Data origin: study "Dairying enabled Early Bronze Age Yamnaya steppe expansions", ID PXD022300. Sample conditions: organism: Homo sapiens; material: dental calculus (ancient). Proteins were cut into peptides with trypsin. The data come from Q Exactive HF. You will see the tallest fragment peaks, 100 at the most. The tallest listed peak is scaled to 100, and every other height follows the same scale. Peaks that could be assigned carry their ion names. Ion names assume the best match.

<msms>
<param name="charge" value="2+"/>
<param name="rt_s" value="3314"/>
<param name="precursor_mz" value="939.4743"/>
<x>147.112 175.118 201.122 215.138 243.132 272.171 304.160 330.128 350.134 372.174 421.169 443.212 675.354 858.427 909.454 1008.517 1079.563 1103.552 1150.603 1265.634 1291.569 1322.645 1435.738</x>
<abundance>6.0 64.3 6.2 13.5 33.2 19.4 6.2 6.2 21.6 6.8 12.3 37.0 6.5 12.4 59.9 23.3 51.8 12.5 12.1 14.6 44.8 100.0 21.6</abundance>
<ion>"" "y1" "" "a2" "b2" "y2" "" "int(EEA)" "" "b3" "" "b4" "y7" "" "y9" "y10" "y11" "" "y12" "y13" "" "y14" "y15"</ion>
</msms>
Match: IEEALGDAAVYAGAGAFPR
Chance of being right: 0.99
Other contenders: n/a
Error: +1.1 ppm | Matched intensity: 79% | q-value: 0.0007 | Stretches of unproven order: I1-E2, Y11-A12, G13-F17